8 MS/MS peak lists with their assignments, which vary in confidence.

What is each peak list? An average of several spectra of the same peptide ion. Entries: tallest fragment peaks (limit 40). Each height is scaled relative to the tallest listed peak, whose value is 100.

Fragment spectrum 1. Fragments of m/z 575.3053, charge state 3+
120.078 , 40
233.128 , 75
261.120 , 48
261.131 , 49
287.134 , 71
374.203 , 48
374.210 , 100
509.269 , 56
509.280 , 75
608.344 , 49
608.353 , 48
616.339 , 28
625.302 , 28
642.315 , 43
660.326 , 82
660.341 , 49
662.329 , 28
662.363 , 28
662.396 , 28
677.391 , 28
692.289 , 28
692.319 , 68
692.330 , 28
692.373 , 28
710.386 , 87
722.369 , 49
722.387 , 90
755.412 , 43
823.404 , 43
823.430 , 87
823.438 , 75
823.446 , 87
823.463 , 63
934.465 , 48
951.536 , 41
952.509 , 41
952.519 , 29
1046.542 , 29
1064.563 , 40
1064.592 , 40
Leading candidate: TGQPYILQTNVFTGGK (probable, 90%)
Peak identities: PYI internal at 374.210, y7 at 722.387, y8 at 823.430, y13-H2O++ at 710.386, b3 at 287.134, y5 at 509.269, y6 at 608.344, b6 at 660.341, y9-NH3 at 934.465, b6-H2O at 642.315, b7-H2O at 755.412, y10 at 1064.563, y10-H2O at 1046.542, y12-NH3++ at 662.363

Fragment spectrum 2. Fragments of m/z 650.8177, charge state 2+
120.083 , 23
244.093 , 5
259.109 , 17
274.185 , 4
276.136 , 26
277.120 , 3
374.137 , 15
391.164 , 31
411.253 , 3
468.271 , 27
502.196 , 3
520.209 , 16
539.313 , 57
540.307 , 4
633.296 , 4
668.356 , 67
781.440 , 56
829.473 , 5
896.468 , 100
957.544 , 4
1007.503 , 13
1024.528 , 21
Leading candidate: (ac)-SFQDLEAGHVR (confident, 99%)
Peak identities: y8 at 896.468, y6 at 668.356, y5 at 539.313, y7 at 781.440, FQD internal at 391.164, y4 at 468.271, FQ internal at 276.136, Imm-F at 120.083, y9 at 1024.528, b2-H2O at 259.109, b4 at 520.209, y9-NH3 at 1007.503, QD internal at 244.093, y5 13C at 540.307, b5 at 633.296, y2 at 274.185, b2 at 277.120, b4-H2O at 502.196, y3 at 411.253

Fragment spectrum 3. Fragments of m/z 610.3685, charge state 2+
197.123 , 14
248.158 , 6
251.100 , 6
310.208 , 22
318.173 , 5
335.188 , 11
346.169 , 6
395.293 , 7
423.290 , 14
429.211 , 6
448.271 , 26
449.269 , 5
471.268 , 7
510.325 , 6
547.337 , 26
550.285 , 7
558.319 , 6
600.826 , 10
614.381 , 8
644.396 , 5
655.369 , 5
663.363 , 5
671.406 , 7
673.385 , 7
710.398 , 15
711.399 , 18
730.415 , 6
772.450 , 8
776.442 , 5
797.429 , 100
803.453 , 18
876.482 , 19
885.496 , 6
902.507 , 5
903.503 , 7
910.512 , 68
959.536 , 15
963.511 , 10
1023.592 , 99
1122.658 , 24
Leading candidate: PVLISYVLSTK (confident, 99%)
Peak identities: y7 at 797.429, y9 at 1023.592, y8 at 910.512, y4 at 448.271, y5 at 547.337, y10 at 1122.658, b3 at 310.208, y6 at 710.398, b2 at 197.123, b4 at 423.290, y3 at 335.188, b7 at 772.450, a4 at 395.293, b6 at 673.385, b5 at 510.325, y2 at 248.158, SY internal at 251.100, b6-H2O at 655.369, y4 13C at 449.269

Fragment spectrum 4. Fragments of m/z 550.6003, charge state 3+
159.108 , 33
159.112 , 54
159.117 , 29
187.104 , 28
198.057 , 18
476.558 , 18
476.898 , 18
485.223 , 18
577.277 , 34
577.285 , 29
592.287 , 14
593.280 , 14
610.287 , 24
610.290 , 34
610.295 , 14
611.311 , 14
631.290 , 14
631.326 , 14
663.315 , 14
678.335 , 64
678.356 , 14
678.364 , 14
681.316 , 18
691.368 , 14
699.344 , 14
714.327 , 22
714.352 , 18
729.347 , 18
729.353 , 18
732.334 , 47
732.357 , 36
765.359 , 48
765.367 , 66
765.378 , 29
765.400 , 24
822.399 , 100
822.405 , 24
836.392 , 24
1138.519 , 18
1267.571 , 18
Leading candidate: SVPVEGGSTASTTEAEK (probable, 90%)
Peak identities: y6 at 678.335, a2 at 159.112, y7 at 765.359, y15++ at 732.357, y5 at 577.285, b2 at 187.104, y8 at 836.392, y12 at 1138.519, y13 at 1267.571

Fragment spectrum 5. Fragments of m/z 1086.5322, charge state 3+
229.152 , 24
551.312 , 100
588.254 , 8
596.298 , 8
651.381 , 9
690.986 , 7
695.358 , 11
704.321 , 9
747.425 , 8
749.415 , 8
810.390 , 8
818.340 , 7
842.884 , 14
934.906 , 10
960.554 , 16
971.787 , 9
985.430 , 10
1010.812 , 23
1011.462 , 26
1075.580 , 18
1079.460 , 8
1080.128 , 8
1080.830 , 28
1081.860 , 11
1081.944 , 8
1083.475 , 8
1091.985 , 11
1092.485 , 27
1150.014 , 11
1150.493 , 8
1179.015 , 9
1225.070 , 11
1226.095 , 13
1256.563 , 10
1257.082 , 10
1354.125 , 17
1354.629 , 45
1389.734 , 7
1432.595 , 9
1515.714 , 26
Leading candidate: TATHALSQPQGGEEQFDATNVDGRPVPGPAPL (probable, 90%)
Peak identities: y6 at 551.312, b26++ 13C at 1354.629, p-NH3+++ at 1080.830, b21++ 13C at 1092.485, y2 at 229.152, y11 at 1075.580, b26++ at 1354.125, y10 at 960.554, y14++ at 695.358, b21++ at 1091.985, b19++ at 985.430, b18++ at 934.906, b14++ at 704.321, y8 at 747.425, b8 at 810.390, b21-NH3++ at 1083.475, y14 at 1389.734

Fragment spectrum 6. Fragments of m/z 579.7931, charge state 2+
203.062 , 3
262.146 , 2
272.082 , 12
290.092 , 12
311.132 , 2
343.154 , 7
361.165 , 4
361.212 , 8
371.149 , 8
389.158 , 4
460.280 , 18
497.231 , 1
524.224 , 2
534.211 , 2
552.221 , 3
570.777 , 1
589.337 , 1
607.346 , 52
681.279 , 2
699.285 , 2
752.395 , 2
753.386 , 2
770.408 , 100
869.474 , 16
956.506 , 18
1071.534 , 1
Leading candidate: SDSVYFVVSR (confident, 99%)
Peak identities: y6 at 770.408, y5 at 607.346, y8 at 956.506, y4 at 460.280, y7 at 869.474, b3-H2O at 272.082, b3 at 290.092, b4-H2O at 371.149, y3 at 361.212, b4 at 389.158, a4 at 361.165, b2 at 203.062, b5 at 552.221, YF internal at 311.132, a5 at 524.224, b5-H2O at 534.211, y2 at 262.146, b6-H2O at 681.279, y6-NH3 at 753.386, b6 at 699.285, y6-H2O at 752.395, y9 at 1071.534, p-H2O++ at 570.777, SVYF internal at 497.231, y5-H2O at 589.337

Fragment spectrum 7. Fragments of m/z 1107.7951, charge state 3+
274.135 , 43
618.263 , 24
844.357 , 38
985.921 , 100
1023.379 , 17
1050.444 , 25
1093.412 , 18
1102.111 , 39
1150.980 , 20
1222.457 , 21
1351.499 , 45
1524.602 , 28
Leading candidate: SN(deam)GESTTSEGAAEEPPAEQMETDKPEGATDPSA (possible, 60%)
Peak identities: y19++ at 985.921, b14 at 1351.499, y3 at 274.135, p-NH3+++ at 1102.111, y9 at 844.357, b30++ at 1524.602, y20++ at 1050.444, y7 at 618.263, b13 at 1222.457, b12 at 1093.412

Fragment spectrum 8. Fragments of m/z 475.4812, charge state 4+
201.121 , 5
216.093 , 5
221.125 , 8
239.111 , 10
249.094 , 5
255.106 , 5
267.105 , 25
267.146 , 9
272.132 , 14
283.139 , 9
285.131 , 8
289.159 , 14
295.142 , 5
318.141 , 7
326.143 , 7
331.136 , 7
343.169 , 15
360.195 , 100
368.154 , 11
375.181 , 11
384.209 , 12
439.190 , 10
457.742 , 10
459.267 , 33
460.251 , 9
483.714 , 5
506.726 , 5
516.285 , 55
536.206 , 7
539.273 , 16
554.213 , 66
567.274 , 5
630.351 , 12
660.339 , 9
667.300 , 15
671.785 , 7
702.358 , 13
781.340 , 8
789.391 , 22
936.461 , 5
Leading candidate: SSVTANDFYFHGLAGQGK (probable, 90%)
Peak identities: y10++ at 539.273, y8++ at 384.209, y7 at 630.351, b4 at 375.181, y9++ at 457.742, y5 at 460.251

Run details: Sample origin: Zea mays. Fragmentation used: CID.